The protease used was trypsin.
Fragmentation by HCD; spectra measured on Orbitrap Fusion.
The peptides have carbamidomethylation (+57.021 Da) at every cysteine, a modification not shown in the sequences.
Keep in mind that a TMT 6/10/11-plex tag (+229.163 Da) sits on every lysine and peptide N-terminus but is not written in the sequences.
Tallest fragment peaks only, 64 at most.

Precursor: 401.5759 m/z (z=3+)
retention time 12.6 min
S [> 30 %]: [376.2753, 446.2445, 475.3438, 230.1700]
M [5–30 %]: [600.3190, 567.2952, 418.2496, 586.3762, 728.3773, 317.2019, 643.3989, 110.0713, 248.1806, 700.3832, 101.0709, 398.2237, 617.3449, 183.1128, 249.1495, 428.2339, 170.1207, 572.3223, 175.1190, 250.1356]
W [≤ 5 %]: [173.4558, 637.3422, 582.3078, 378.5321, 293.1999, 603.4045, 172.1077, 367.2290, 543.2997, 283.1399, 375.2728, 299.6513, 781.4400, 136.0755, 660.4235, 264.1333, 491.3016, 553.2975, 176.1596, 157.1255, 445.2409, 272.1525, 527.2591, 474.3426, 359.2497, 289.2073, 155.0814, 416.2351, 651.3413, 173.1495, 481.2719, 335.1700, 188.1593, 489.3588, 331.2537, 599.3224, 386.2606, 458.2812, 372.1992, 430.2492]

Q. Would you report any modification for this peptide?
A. None to report.

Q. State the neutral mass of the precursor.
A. 1201.706 Da, which is the difference m/z − 1.00728 multiplied by 3.

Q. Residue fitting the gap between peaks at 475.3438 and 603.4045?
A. Subtraction gives 128.0607, which matches the residue mass of glutamine (Q) (128.0586).

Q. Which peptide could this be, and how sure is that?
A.
1. SEPGQVK - high

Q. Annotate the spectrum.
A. {"Q immonium": 101.07, "internal PG": 155.08, "cleaved tag": 230.17, "internal PGQ": 283.14, "a1": 289.21, "b1": 317.20, "y1-NH3": 359.25, "y1": 376.28, "a2": 418.25, "b2-H2O": 428.23, "b2": 446.24, "y2": 475.34, "b3": 543.30, "a4": 572.32, "b4-H2O": 582.31, "y3-NH3": 586.38, "b4": 600.32, "y3": 603.40, "y4-NH3": 643.40, "y4": 660.42, "a5": 700.38, "b5": 728.38}